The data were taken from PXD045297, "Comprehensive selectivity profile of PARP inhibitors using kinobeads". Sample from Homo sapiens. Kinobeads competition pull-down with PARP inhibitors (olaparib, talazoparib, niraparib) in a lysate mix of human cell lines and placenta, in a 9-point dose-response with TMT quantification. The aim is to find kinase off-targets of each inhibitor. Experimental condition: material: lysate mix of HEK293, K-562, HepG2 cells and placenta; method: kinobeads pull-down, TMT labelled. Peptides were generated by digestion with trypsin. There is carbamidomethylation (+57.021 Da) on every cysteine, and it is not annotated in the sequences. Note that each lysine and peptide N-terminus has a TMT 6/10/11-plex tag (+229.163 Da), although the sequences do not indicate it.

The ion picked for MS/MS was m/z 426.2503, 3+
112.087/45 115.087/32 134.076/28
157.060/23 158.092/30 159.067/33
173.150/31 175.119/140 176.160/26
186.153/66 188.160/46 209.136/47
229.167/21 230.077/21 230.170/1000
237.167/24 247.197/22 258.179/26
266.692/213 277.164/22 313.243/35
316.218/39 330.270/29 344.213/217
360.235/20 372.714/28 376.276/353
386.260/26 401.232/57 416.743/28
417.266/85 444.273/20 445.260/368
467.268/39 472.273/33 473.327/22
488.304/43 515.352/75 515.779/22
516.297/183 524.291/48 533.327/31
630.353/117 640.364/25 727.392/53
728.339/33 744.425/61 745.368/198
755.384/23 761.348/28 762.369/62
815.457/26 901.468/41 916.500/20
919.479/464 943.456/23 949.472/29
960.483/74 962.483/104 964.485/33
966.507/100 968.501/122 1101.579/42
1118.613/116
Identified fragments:
| m/z | ion |
|---|---|
| 376.276 | y1 |
| 266.692 | y2^2+ |
| 416.743 | y5^2+ |
| 467.268 | y6^2+ |
| 344.213 | b1 |
| 445.260 | b2 |
| 516.297 | b3 |
| 745.368 | b5 |
| 901.468 | b6 |
| 515.352 | y2-NH3 |
| 258.179 | y2-NH3^2+ |
| 744.425 | y4-NH3 |
| 372.714 | y4-NH3^2+ |
| 815.457 | y5-NH3 |
| 916.500 | y6-NH3 |
| 728.339 | b5-NH3 |
| 316.218 | a1 |
| 417.266 | a2 |
| 488.304 | a3 |
| 112.087 | R-NH3 immonium |
| 230.170 | cleaved tag |
Match: NTANDRK, probability 0.99
Mods: only the fixed ones
Molecular formula: C47[13C]8H95N15[15N]2O17
Bond coverage: 5 of 6
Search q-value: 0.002
Source protein: Protease 1 (P15636)
Peptide ends: one end was not made by the enzyme
Order not shown by the fragments: N4-D5